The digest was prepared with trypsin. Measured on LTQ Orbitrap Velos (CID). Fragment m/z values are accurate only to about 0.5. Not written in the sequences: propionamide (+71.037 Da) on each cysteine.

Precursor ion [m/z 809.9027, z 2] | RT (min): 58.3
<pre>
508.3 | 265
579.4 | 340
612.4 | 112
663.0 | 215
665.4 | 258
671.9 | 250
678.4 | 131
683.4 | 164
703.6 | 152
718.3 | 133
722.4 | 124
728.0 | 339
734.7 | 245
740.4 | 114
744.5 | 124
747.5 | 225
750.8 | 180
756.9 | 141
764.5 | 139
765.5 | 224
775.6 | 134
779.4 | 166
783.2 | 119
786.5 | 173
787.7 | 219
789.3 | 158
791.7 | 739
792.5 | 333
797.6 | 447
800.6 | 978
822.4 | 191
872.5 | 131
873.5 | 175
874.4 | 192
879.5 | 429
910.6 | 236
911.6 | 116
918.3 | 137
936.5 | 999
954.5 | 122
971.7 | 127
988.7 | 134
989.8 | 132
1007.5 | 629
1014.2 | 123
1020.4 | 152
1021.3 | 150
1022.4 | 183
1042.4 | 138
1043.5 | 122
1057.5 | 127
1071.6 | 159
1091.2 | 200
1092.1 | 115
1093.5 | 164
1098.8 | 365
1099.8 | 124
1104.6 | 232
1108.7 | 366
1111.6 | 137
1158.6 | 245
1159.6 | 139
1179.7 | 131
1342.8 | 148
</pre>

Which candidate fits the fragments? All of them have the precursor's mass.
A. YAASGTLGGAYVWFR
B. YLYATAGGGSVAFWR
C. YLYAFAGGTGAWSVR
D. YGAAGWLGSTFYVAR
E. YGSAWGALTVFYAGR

B, which is YLYATAGGGSVAFWR. Per candidate, the matched b and y ions number 3 for A, 18 for B, 6 for C, 3 for D and 1 for E.

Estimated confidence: confident
Annotated peaks:
mz,ion
508.3,y3
579.4,y4
612.4,b5
665.4,b6-H2O
671.9,y13++
678.4,y5
683.4,b6
722.4,b7-H2O
740.4,b7
765.5,y6
779.4,b8-H2O
800.6,prec-H2O++
822.4,y7
879.5,y8
936.5,y9
1007.5,y10
1093.5,b12-H2O
1108.7,y11
1111.6,b12
1179.7,y12
1342.8,y13